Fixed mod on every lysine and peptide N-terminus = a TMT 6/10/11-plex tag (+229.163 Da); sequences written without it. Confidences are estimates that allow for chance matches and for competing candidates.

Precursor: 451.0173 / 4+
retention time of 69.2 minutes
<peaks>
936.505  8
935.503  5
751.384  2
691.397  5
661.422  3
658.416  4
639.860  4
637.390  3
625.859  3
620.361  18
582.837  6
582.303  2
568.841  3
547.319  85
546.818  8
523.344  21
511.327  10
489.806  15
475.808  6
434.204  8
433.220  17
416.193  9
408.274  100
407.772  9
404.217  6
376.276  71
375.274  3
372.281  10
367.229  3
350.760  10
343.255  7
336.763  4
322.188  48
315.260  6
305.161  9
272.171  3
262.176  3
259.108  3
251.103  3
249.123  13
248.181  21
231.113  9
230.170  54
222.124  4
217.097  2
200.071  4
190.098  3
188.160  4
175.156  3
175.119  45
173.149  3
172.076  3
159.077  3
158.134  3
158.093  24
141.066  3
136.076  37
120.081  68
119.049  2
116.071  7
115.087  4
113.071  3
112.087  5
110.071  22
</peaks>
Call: IKDYDANFK
Confidence in the match: very high, 99%
Alternative assignments: nothing close
Modified residues: only the fixed ones
Elemental formula: C75[13C]12H136N15[15N]3O22
Calculated mass: 1800.0390 Da
Precursor error: +0.6 ppm
Intensity explained: 58%
Protein's organism: Homo sapiens
Neutral mass: 1800.040 Da
Ions assigned:
* 120.081 = imm F
* 136.076 = imm Y
* 230.170 = whole tag
* 262.176 = y2²⁺
* 315.260 = a1
* 343.255 = b1
* 350.760 = b2²⁺
* 376.276 = y1
* 408.274 = b3²⁺
* 489.806 = b4²⁺
* 523.344 = y2
* 547.319 = b5²⁺
* 582.837 = b6²⁺
* 620.361 = y3-NH3
* 637.390 = y3
* 639.860 = b7²⁺
* 691.397 = y4-NH3
* 751.384 = int KDYD

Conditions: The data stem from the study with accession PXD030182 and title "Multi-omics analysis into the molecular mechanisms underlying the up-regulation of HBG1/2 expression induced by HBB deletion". The material is from Homo sapiens. Sample conditions: strain: HUDEP2; material: cells; mixed conditions: wild type and HBB knockout. Proteolysis: trypsin. Spectra were acquired by HCD fragmentation; the instrument was LTQ Orbitrap.